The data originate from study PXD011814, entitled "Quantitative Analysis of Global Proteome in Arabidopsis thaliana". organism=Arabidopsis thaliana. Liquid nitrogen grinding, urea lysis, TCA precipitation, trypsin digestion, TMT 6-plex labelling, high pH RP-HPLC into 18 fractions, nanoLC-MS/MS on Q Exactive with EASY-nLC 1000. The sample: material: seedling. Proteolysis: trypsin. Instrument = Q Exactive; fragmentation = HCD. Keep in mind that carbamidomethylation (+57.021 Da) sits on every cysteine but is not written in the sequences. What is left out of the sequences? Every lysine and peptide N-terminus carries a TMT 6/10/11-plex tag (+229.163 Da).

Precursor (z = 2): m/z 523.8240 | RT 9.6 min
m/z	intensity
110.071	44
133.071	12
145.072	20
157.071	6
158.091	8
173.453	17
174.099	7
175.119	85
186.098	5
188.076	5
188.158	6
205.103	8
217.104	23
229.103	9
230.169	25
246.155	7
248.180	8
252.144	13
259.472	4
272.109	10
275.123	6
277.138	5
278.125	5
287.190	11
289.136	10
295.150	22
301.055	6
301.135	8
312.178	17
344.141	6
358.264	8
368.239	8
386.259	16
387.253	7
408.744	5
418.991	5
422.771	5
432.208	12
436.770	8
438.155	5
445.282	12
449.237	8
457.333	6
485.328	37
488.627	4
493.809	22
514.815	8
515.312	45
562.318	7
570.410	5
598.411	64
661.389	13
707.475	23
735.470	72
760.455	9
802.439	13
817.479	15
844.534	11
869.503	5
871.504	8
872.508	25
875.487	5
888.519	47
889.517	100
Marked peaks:
  175.12 y1 +R
  312.18 y2 +H
  449.24 y3 +H
  562.32 y4 +L
  661.39 y5 +V
  760.46 y6 +V
  287.19 b1 +G
  386.26 b2 +V
  485.33 b3 +V
  598.41 b4 +L
  735.47 b5 +H
  368.24 b5^2
  436.77 b6^2 +H
  158.09 y1-NH3
  295.15 y2-NH3
  432.21 y3-NH3
  358.26 a2
  457.33 a3
  707.48 a5
  514.82 parent-H2O^2
  515.31 parent-NH3^2
  275.12 int(HH)
  110.07 imm H
  230.17 whole tag
Candidate sequences:
- GVVLHHR (very strong)
Mods: only the fixed ones | Monoisotopic mass: 1045.6348 Da | Intensity explained: 53% | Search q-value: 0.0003